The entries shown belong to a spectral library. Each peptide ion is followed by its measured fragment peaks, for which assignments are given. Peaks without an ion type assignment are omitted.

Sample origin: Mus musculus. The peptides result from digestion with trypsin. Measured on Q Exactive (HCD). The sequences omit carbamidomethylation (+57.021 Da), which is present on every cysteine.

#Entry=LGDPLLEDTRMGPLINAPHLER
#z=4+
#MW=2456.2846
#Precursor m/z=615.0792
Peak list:
1. 171.113|206 <b2>
2. 175.119|124 <y1>
3. 183.150|639 <int. PL-CO>
4. 211.144|451 <int. PL>
5. 213.088|77 <int. DP>
6. 270.109|100 <int. GDP>
7. 277.656|94 <y4^2+>
8. 286.140|366 <b3>
9. 324.228|119 <int. PLL>
10. 326.182|490 <y5^2+>
11. 383.193|121 <b4>
12. 417.246|100 <y3>
13. 418.724|93 <y7^2+>
14. 496.277|144 <b5>
15. 535.629|341 <y14^3+>
16. 543.796|335 <y19^4+>
17. 544.047|383 <y19^4+ isotope>
18. 554.305|128 <y4>
19. 568.298|140 <int. PLLED>
20. 616.985|160 <y16^3+>
21. 651.358|847 <y5>
22. 654.680|413 <y17^3+>
23. 692.375|91 <y18^3+>
24. 722.395|200 <y6>
25. 724.725|385 <y19^3+>
26. 802.940|451 <y14^2+>
27. 836.438|522 <y7>
28. 860.452|301 <y15^2+>
29. 916.465|123 <y16-NH3^2+>
30. 924.974|738 <y16^2+>
31. 949.524|123 <y8>
32. 981.517|1000 <y17^2+>
33. 1038.060|327 <y18^2+>
END
Match confidence: very strong, 99%

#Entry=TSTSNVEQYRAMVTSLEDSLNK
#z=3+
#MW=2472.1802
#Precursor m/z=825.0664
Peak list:
1. 171.077|163 <b2-H2O>
2. 189.087|240 <b2>
3. 261.157|83 <y2>
4. 272.124|156 <b3-H2O>
5. 461.275|235 <y4>
6. 474.186|78 <b5-NH3>
7. 576.300|158 <y5>
8. 705.339|201 <y6>
9. 818.427|144 <y7>
10. 877.940|234 <y15^2+>
11. 905.459|266 <y8>
12. 933.461|71 <y16-H2O^2+>
13. 933.959|121 <y16-NH3^2+>
14. 942.465|1000 <y16^2+>
15. 992.000|503 <y17^2+>
16. 1006.515|385 <y9>
17. 1040.508|137 <y18-NH3^2+>
18. 1049.019|350 <y18^2+>
19. 1049.522|492 <y18^2+ isotope>
20. 1087.561|137 <y10-H2O>
21. 1092.537|940 <y19^2+>
22. 1105.569|217 <y10>
23. 1134.549|141 <y20-NH3^2+>
24. 1143.064|730 <y20^2+>
END
Match confidence: very strong, 99%

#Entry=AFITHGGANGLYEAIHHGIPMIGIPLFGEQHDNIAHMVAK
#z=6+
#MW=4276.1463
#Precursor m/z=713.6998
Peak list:
1. 399.206|173 <int. GIPM>
2. 448.260|71 <y4>
3. 512.291|74 <int. PMIGI>
4. 585.320|67 <y5>
5. 602.971|642 <y16^3+>
6. 616.304|107 <b18^3+>
7. 654.000|225 <b19^3+>
8. 656.354|81 <y6>
9. 686.352|85 <b20^3+>
10. 725.351|230 <y13^2+>
11. 730.031|162 <b21^3+>
12. 758.391|68 <b15^2+>
13. 786.735|237 <b23^3+>
14. 798.885|608 <y14^2+>
15. 855.425|184 <y15^2+>
16. 883.485|59 <y8>
17. 895.446|129 <b17^2+>
18. 903.953|1000 <y16^2+>
19. 923.955|161 <b18^2+>
20. 926.447|182 <b10>
21. 971.991|92 <b19-NH3^2+>
22. 980.497|681 <b19^2+>
23. 989.005|85 <y18^2+>
24. 998.509|67 <y9>
25. 1039.534|107 <b11>
26. 1094.545|164 <b21^2+>
27. 1135.569|60 <y10>
28. 1179.599|180 <b23^2+>
END
Match confidence: very strong, 99%